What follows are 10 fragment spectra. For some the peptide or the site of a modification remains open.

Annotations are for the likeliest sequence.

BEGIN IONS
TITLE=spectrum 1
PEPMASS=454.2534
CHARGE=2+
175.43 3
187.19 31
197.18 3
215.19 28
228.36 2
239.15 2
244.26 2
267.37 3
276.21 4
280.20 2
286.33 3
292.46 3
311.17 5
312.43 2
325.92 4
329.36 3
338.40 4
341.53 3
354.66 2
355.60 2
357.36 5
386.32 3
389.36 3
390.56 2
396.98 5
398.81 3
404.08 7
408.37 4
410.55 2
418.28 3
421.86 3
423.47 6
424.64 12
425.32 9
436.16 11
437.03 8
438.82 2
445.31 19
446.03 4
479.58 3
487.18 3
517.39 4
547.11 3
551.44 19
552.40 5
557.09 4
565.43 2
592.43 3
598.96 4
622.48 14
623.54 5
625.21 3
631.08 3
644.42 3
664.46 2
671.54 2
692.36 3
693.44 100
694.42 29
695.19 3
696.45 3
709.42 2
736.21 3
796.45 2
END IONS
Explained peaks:
276.21 → y(2) +TR
551.44 → y(4) +FQ
622.48 → y(5) +A
693.44 → y(6) +A
215.19 → b(2) +TI
286.33 → b(3) +A
357.36 → b(4) +A
386.32 → y(3)-H2O
197.18 → b(2)-H2O
187.19 → a(2)
445.31 → parent-H2O^2
552.40 → y(4)+i
623.54 → y(5)+i
694.42 → y(6)+i
Rank 1: TIAAFQTR 0.99

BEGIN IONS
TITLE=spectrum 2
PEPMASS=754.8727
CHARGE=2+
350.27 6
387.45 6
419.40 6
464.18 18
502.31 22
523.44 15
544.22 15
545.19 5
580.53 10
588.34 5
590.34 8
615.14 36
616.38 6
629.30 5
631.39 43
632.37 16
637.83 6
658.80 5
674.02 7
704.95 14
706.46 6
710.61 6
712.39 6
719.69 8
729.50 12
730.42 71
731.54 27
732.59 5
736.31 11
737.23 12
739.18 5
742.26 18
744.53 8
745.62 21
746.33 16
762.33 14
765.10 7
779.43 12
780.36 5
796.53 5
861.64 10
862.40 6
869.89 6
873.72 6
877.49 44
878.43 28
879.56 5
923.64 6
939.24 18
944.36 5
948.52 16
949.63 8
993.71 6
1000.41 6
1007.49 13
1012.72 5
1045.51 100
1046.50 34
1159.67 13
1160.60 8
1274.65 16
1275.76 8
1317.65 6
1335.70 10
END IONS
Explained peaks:
502.31 → y(4)
631.39 → y(5) +E
730.42 → y(6) +V
877.49 → y(7) +F
948.52 → y(8) +A
1045.51 → y(9) +P
523.44 → y(9)^2
1159.67 → y(10) +N
580.53 → y(10)^2
1274.65 → y(11) +D
637.83 → y(11)^2
719.69 → y(12)^2 +Y
350.27 → b(3) +AYD
464.18 → b(4) +N
779.43 → b(7) +PAF
878.43 → b(8) +V
1007.49 → b(9) +E
712.39 → y(6)-H2O
544.22 → b(5)-NH3
762.33 → b(7)-NH3
1317.65 → b(12)-NH3
545.19 → b(5)-NH3+i
731.54 → y(6)+i
780.36 → b(7)+i
879.56 → b(8)+i
949.63 → y(8)+i
1046.50 → y(9)+i
1160.60 → y(10)+i
1275.76 → y(11)+i
Rank 1: AYDNPAFVEDLVR 0.99

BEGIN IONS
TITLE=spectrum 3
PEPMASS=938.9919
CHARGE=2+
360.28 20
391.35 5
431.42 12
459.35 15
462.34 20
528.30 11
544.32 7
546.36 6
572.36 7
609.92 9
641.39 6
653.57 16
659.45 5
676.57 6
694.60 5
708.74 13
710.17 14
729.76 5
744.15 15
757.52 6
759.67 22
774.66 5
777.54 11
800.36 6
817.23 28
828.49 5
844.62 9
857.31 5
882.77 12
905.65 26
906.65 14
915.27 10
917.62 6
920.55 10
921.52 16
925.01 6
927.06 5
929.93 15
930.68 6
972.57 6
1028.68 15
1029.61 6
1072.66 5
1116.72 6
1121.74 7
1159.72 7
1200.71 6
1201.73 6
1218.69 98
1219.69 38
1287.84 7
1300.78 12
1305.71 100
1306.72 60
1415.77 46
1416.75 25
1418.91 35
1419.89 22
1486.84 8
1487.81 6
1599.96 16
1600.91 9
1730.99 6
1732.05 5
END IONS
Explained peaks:
391.35 → y(3) +LMK
462.34 → y(4) +A
676.57 → y(6) +VD
777.54 → y(7) +T
905.65 → y(8) +K
1121.74 → y(10) +TD
1218.69 → y(11) +P
609.92 → y(11)^2
1305.71 → y(12) +S
653.57 → y(12)^2
1418.91 → y(13) +I
710.17 → y(13)^2
759.67 → y(14)^2 +V
817.23 → y(15)^2 +D
882.77 → y(16)^2 +M
360.28 → b(3) +LMD
459.35 → b(4) +V
572.36 → b(5) +I
972.57 → b(9)
1300.78 → b(12) +KTV
1415.77 → b(13) +D
708.74 → b(13)^2
1486.84 → b(14) +A
744.15 → b(14)^2
1599.96 → b(15) +L
1730.99 → b(16) +M
1200.71 → y(11)-H2O
1287.84 → y(12)-H2O
641.39 → b(6)-H2O
431.42 → a(4)
544.32 → a(5)
1072.66 → a(10)
929.93 → parent-H2O^2
906.65 → y(8)+i
1219.69 → y(11)+i
1306.72 → y(12)+i
1416.75 → b(13)+i
1419.89 → y(13)+i
1487.81 → b(14)+i
1600.91 → b(15)+i
1732.05 → b(16)+i
Rank 1: LMDVISPTDKTVDALMK 0.99

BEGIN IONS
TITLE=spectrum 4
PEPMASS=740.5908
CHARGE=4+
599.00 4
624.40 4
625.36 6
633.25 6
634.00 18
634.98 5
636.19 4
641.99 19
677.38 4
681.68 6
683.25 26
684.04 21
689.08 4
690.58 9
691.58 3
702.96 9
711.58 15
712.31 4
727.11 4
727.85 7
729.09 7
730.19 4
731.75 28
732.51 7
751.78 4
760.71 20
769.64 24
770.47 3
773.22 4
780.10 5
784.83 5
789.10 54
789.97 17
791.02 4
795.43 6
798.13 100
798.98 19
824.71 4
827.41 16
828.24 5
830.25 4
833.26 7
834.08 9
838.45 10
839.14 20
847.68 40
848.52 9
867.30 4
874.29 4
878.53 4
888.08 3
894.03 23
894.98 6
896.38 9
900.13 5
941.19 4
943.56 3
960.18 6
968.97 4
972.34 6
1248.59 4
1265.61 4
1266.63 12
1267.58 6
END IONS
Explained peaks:
641.99 → y(12)^2
690.58 → y(13)^2 +P
769.64 → y(15)^2 +GT
798.13 → y(16)^2 +G
847.68 → y(17)^2 +V
1266.63 → b(13)
634.00 → b(13)^2
789.10 → y(16)-H2O^2
838.45 → y(17)-H2O^2
1248.59 → b(13)-H2O
702.96 → b(15)-H2O^2
1267.58 → b(13)+i
Rank 1: MTTVDGLFGAGDTVGGTPHAFSSGSFTEGR 0.60

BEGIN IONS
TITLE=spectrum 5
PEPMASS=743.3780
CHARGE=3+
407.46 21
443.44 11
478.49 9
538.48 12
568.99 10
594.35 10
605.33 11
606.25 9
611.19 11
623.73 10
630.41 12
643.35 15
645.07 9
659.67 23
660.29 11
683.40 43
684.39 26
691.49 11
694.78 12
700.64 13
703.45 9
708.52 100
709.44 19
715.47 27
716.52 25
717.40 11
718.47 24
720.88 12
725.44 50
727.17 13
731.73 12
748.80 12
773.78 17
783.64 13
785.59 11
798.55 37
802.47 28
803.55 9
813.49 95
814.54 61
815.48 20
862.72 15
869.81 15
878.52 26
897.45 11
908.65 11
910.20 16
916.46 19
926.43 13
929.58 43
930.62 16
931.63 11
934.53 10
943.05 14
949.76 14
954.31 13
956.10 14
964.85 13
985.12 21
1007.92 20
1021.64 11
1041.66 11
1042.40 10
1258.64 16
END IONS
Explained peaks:
813.49 → y(8)
407.46 → y(8)^2
594.35 → y(12)^2
773.78 → y(15)^2 +GWD
878.52 → y(17)^2 +PI
683.40 → b(6)
708.52 → b(13)^2
949.76 → b(18)^2
985.12 → b(19)^2 +A
926.43 → b(8) or y(9)
1041.66 → b(20)^2 or b(9)
814.54 → y(8)+i
Rank 1: NVMQPIGWDGFGLPAENAALK 0.90

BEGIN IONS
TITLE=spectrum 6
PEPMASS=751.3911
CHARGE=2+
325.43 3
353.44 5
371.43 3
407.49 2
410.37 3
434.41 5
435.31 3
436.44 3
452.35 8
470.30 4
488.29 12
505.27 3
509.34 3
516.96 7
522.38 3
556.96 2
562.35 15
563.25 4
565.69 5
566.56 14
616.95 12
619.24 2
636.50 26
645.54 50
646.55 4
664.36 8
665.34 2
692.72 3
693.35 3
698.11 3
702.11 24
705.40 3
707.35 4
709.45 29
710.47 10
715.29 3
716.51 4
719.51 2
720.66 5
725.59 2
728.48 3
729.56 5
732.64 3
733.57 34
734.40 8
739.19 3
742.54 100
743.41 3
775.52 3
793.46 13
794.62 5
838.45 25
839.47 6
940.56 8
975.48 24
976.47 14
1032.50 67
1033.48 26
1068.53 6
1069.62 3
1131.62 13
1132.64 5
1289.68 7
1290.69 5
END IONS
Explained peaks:
434.41 → y(4)
505.27 → y(5) +A
562.35 → y(6) +G
709.45 → y(7) +F
838.45 → y(8) +E
975.48 → y(9) +H
1032.50 → y(10) +G
1131.62 → y(11) +V
566.56 → y(11)^2
616.95 → y(12)^2 +T
1289.68 → y(13) +G
645.54 → y(13)^2
702.11 → y(14)^2 +L
470.30 → b(5)
793.46 → b(8) +GHE
940.56 → b(9) +F
1068.53 → b(11) +GA
452.35 → b(5)-H2O
509.34 → b(6)-H2O
775.52 → b(8)-H2O
488.29 → y(5)-NH3 or y(9)^2
742.54 → parent-H2O^2
563.25 → y(6)+i
710.47 → y(7)+i
794.62 → b(8)+i
839.47 → y(8)+i
976.47 → y(9)+i
1033.48 → y(10)+i
1069.62 → b(11)+i
1132.64 → y(11)+i
1290.69 → y(13)+i
Rank 1: VLGTVGHEFGATTGR 0.99

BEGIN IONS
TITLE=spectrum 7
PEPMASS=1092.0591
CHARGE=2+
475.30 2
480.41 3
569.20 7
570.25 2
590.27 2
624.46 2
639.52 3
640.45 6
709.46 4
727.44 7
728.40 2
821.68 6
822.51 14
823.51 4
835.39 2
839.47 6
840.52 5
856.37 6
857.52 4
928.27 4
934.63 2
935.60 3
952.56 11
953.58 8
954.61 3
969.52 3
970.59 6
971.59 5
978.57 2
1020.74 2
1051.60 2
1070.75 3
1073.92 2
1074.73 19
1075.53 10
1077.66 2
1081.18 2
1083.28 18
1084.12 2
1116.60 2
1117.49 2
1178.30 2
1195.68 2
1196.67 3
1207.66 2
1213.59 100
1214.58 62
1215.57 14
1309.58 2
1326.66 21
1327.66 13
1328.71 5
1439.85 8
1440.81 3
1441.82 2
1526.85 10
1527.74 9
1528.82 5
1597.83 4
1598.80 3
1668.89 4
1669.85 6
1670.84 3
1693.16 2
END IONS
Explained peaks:
475.30 → y(4)
590.27 → y(5) +D
856.37 → y(7) +EH
969.52 → y(8) +L
1116.60 → y(9) +F
1213.59 → y(10) +P
1326.66 → y(11) +I
1526.85 → y(13) +SL
1597.83 → y(14) +A
1668.89 → y(15) +A
928.27 → y(17)^2 +SV
970.59 → b(10)
709.46 → y(6)-H2O
569.20 → b(6)-NH3
639.52 → b(7)-H2O
640.45 → b(7)-NH3
952.56 → b(10)-H2O
1439.85 → y(12) or b(14)-NH3
1083.28 → parent-H2O^2
570.25 → b(6)-NH3+i
1117.49 → y(9)+i
1214.58 → y(10)+i
1527.74 → y(13)+i
1598.80 → y(14)+i
Rank 1: QISSVAASLIPFLEHDDANR 0.99

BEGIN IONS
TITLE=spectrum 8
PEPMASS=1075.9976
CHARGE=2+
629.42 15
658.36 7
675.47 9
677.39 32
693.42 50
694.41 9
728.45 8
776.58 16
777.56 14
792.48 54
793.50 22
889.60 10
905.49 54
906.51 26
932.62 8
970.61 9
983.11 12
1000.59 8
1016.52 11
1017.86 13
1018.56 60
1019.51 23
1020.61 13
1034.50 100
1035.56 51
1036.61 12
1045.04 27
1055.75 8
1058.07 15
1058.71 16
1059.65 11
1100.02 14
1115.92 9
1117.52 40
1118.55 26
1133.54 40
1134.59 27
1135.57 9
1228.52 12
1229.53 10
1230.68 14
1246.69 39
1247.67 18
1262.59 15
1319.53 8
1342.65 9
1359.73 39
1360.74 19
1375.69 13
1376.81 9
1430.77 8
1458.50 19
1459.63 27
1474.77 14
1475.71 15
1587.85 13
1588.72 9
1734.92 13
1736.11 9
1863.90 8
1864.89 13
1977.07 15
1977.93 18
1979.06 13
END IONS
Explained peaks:
693.42 → y(5)
792.48 → y(6) +V
1034.50 → y(8) +EL
1133.54 → y(9) +V
1246.69 → y(10) +L
1375.69 → y(11) +E
983.11 → y(16)^2
776.58 → b(7)
1018.56 → b(9) +EL
1117.52 → b(10) +V
1359.73 → b(12) +EL
1587.85 → b(14) +VE
1863.90 → b(16) +M[Oxidation]E
1977.07 → b(17) +I
675.47 → y(5)-H2O
1016.52 → y(8)-H2O
629.42 → b(6)-H2O
1000.59 → b(9)-H2O
1228.52 → b(11)-H2O
1430.77 → a(13)
905.49 → y(7) or b(8)
1734.92 → y(14) or b(15)
694.41 → y(5)+i
793.50 → y(6)+i
1019.51 → b(9)+i
1035.56 → y(8)+i
1118.55 → b(10)+i
1134.59 → y(9)+i
1229.53 → b(11)-H2O+i
1247.67 → y(10)+i
1360.74 → b(12)+i
1376.81 → y(11)+i
1588.72 → b(14)+i
1977.93 → b(17)+i
Rank 1: ADMVDDEELVELVEM[Oxidation]EIR 0.99

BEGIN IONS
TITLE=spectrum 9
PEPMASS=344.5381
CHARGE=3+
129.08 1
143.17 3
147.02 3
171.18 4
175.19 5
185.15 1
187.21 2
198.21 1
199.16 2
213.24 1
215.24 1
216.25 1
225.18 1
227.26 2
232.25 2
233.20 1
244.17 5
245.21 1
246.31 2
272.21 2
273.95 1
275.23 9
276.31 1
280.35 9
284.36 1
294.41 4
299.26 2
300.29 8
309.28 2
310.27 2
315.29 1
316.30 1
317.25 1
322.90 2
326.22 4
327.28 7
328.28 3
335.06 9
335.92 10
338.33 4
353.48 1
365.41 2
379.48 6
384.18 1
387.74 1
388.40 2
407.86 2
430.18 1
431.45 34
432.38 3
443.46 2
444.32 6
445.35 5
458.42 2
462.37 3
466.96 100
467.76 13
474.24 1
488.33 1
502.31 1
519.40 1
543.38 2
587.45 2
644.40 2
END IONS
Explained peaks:
275.23 → y(2) +KK
466.96 → y(8)^2
171.18 → b(2) +VA
379.48 → b(7)^2
143.17 → a(2)
431.45 → y(3) or y(7)^2
Rank 1: VAMEGLRKK 0.95

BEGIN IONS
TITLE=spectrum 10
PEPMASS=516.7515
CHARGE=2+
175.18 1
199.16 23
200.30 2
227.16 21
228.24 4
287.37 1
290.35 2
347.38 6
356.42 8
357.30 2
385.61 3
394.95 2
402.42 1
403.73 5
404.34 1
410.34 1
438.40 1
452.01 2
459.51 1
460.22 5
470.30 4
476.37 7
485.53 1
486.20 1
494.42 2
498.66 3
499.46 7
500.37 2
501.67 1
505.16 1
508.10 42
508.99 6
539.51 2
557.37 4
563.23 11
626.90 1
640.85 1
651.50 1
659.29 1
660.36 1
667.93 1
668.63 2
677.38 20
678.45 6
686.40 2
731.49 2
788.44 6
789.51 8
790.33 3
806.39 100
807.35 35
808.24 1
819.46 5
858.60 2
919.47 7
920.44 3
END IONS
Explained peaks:
290.35 → y(2) +DR
347.38 → y(3) +G
476.37 → y(4) +E
563.23 → y(5) +S
677.38 → y(6) +N
806.39 → y(7) +E
403.73 → y(7)^2
919.47 → y(8) +I
460.22 → y(8)^2
227.16 → b(2) +II
356.42 → b(3) +E
470.30 → b(4) +N
557.37 → b(5) +S
686.40 → b(6) +E
788.44 → y(7)-H2O
539.51 → b(5)-H2O
199.16 → a(2)
508.10 → parent-H2O^2
357.30 → b(3)+i
678.45 → y(6)+i
807.35 → y(7)+i
920.44 → y(8)+i
Rank 1: IIENSEGDR 0.99

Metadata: Digestion protease: trypsin. Low-resolution MS/MS; allow 0.5 m/z on fragment masses.